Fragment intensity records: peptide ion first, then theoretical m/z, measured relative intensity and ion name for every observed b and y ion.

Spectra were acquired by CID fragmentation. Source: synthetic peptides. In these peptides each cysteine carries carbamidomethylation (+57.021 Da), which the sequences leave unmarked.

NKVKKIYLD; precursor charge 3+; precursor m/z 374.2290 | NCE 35
	134.045, 21 <y1>
	235.658, 7 <b4++>
	243.145, 5 <b2>
	247.129, 4 <y2>
	299.705, 3 <b5++>
	342.214, 16 <b3>
	356.247, 20 <b6++>
	390.237, 1 <y6++>
	410.192, 4 <y3>
	437.779, 14 <b7++>
	439.771, 16 <y7++>
	470.309, 7 <b4>
	494.321, 100 <b8++>
	503.818, 13 <y8++>
	523.276, 2 <y4>
	651.371, 2 <y5>
	711.488, 2 <b6>

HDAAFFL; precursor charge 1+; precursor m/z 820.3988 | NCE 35
	253.093, 6 <b2>
	279.170, 2 <y2>
	324.130, 8 <b3>
	395.167, 20 <b4>
	426.239, 3 <y3>
	497.276, 3 <y4>
	542.236, 65 <b5>
	568.313, 3 <y5>
	689.304, 100 <b6>

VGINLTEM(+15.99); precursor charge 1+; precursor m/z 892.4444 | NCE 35
	295.096, 2 <y2>
	384.224, 5 <b4>
	396.144, 6 <y3>
	497.308, 17 <b5>
	509.228, 9 <y4>
	598.356, 14 <b6>
	623.271, 11 <y5>
	727.398, 100 <b7>
	736.355, 5 <y6>
	793.376, 3 <y7>

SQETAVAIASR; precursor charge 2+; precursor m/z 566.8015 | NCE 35
	175.119, 12 <y1>
	216.098, 31 <b2>
	262.151, 19 <y2>
	333.188, 62 <y3>
	345.140, 19 <b3>
	446.188, 56 <b4>
	517.225, 100 <b5>
	523.285, 6 <y10++>
	616.294, 94 <b6>
	687.331, 56 <b7>
	788.462, 44 <y8>
	800.415, 31 <b8>
	871.452, 31 <b9>
	917.505, 69 <y9>

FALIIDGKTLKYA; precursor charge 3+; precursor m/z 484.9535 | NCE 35
	191.110, 12 <y3++>
	219.113, 18 <b2>
	253.118, 2 <y2>
	332.197, 5 <b3>
	381.213, 2 <y3>
	390.734, 15 <y7++>
	445.281, 4 <b4>
	448.248, 4 <y8++>
	504.790, 15 <y9++>
	561.332, 25 <y10++>
	595.345, 2 <y5>
	617.874, 100 <y11++>
	653.392, 25 <y12++>
	673.392, 4 <b6>
	780.461, 1 <y7>

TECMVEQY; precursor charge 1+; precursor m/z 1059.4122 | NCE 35
	310.140, 2 <y2>
	391.128, 18 <b3>
	439.182, 4 <y3>
	522.169, 10 <b4>
	538.251, 5 <y4>
	621.237, 46 <b5>
	669.291, 4 <y5>
	750.280, 45 <b6>
	829.322, 26 <y6>
	878.338, 100 <b7>

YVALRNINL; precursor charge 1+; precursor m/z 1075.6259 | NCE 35
	334.176, 13 <b3>
	447.260, 9 <b4>
	473.272, 3 <y4>
	603.361, 76 <b5>
	629.373, 19 <y5>
	717.404, 42 <b6>
	742.457, 12 <y6>
	813.494, 45 <y7>
	830.488, 33 <b7>
	912.562, 7 <y8>
	944.531, 100 <b8>

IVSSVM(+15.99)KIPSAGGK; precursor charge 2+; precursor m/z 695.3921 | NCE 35
	213.160, 4 <b2>
	261.156, 10 <y3>
	300.192, 3 <b3>
	315.184, 3 <y7++>
	332.193, 4 <y4>
	381.215, 5 <b7++>
	387.224, 4 <b4>
	419.225, 5 <y5>
	452.750, 5 <y9++>
	486.292, 7 <b5>
	502.284, 7 <y10++>
	516.278, 100 <y6>
	529.799, 3 <b10++>
	545.800, 15 <y11++>
	565.318, 11 <b11++>
	589.316, 66 <y12++>
	593.829, 5 <b12++>
	622.339, 12 <b13++>
	629.362, 26 <y7>
	633.328, 11 <b6>
	638.850, 15 <y13++>
	757.457, 16 <y8>
	761.423, 10 <b7>
	874.507, 53 <b8>
	904.492, 29 <y9>
	971.559, 3 <b9>
	1003.560, 8 <y10>
	1058.591, 4 <b10>
	1090.593, 5 <y11>
	1129.629, 5 <b11>
	1177.625, 12 <y12>
	1186.650, 1 <b12>
	1243.672, 10 <b13>

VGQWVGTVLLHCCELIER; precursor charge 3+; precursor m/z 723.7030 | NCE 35
	285.156, 5 <b3>
	471.235, 8 <b4>
	558.750, 7 <y8++>
	570.303, 19 <b5>
	615.292, 3 <y9++>
	627.325, 2 <b6>
	671.834, 21 <y10++>
	771.892, 7 <y12++>
	800.403, 100 <y13++>
	819.403, 1 <y6>
	827.441, 1 <b8>
	849.937, 41 <y14++>
	942.977, 50 <y15++>
	979.434, 2 <y7>
	1007.006, 3 <y16++>
	1035.517, 11 <y17++>